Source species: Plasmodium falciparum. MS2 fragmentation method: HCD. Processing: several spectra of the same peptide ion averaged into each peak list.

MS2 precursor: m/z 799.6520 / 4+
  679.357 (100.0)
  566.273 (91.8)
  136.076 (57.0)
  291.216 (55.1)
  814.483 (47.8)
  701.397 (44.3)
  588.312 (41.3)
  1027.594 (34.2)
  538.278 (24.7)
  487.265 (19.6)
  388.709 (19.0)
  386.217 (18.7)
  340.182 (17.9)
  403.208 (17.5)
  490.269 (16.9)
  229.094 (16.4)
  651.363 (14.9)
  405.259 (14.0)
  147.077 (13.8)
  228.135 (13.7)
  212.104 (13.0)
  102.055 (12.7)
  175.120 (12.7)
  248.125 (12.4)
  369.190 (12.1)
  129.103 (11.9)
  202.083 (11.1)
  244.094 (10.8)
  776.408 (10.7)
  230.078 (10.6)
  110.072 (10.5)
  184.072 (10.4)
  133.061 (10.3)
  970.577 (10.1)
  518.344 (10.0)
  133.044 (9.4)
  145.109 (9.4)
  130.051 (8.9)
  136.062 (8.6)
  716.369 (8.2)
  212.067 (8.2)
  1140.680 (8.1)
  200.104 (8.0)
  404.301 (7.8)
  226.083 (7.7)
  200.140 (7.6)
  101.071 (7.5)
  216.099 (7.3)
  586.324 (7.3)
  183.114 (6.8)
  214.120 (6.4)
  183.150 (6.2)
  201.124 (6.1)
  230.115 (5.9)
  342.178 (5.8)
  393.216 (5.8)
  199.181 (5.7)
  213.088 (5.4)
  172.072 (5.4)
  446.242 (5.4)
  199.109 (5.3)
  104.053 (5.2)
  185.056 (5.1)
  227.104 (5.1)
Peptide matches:
#1 (+144.10)-SGNYLPPPPTPENEGNSC(+57.02)LGGVILTTPNR, probability 90%
Mods: an iTRAQ 4-plex tag on the N-terminus and carbamidomethylation on C18; Monoisotopic mass: 3194.5788 Da; Bond coverage: 13 of 28; Order not fixed by the main ion series: S1-N3, P7-C18, G21-V22, P27-N28
Fragment assignments:
* 679.357 = b5
* 566.273 = b4
* 136.076 = immonium Y
* 814.483 = y7
* 701.397 = y6
* 588.312 = y5
* 1027.594 = y10
* 538.278 = a4
* 487.265 = y4
* 386.217 = y3
* 403.208 = b3
* 490.269 = int(PPPPT)
* 651.363 = a5
* 228.135 = int(LGG)
* 212.104 = int(PN)
* 102.055 = immonium E
* 175.120 = y1
* 369.190 = y3-NH3
* 202.083 = int(NS)
* 244.094 = int(EN)
* 776.408 = b6
* 184.072 = int(NS-H2O)
* 970.577 = y9
* 133.044 = immonium C(cam)
* 145.109 = cleaved tag
* 1140.680 = y11
* 226.083 = int(EN-H2O)
* 216.099 = int(EN-CO)
* 214.120 = int(GGV)
* 393.216 = int(PPPT)
* 172.072 = int(GN)
* 199.109 = int(PT)
* 227.104 = int(PE)